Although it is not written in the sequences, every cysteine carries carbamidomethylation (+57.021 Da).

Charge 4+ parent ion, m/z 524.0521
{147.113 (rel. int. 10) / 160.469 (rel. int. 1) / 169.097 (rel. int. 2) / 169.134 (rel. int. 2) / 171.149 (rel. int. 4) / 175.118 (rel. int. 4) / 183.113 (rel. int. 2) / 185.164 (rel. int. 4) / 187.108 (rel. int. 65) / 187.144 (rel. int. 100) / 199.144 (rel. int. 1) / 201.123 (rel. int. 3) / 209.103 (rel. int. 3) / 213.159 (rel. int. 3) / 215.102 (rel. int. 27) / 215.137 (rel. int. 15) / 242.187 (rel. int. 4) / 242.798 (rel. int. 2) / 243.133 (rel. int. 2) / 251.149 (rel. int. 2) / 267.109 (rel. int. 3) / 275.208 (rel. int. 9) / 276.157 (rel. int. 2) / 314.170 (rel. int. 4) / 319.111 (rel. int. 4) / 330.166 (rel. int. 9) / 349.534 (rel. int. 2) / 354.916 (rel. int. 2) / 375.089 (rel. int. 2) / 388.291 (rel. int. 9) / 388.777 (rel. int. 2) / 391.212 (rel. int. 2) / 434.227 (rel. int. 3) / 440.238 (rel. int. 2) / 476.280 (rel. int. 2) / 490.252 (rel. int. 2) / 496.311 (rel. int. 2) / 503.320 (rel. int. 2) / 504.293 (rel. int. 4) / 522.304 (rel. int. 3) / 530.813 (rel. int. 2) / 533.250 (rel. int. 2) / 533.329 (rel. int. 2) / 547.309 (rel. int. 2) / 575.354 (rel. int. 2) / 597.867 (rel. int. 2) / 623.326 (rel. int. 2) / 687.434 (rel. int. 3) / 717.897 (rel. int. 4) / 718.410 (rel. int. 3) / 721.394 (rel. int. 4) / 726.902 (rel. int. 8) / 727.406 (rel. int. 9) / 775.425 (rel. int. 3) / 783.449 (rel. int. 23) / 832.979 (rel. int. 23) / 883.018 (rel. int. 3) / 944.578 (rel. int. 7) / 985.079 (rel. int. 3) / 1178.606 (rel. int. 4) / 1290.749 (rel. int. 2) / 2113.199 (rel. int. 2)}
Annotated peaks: 147.11 [y1+ +K]; 275.21 [y2+ +K]; 388.29 [y3+ +L]; 503.32 [y4+ +D]; 687.43 [y6+ +IA]; 944.58 [y8+ +KE]; 597.87 [y10++ +HL]; 726.90 [y12++ +EE]; 783.45 [y13++ +L]; 832.98 [y14++ +V]; 215.14 [b2+ +TL]; 330.17 [b3+ +D]; 717.90 [y12-H2O++]; 187.14 [a2+]; 171.15 [int(VV-CO)]; 185.16 [int(VL-CO)]; 187.11 [int(DV-CO)]; 199.14 [int(VV)]; 213.16 [int(VL)]; 215.10 [int(DV)]; 242.19 [int(LK)]; 243.13 [int(LE)]; 251.15 [int(HL)]; 267.11 [int(EH)]; 314.17 [int(DVV)]; 727.41 [y12++ isotope]
Hits:
  TLDVVLEEHLKEIADLKK [99%]
Modifications: none
Chemical formula: C94H161N23O30
Theoretical neutral mass: 2092.1780 Da
Matched intensity: 79%
Bonds covered: 12 of 17
Source protein: HEAT repeat-containing protein 1 (HEATR1, Q9H583)
Observed mass: 2092.179 Da
Stretches of unproven order: T1-L2, H9-L10, K11-E12, I13-A14

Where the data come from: Material from Homo sapiens was analysed. Sample conditions: material: cultured cells; fraction: HILIC fraction 12. The peptides come from proteins digested with trypsin. The peptide ions were fragmented by HCD.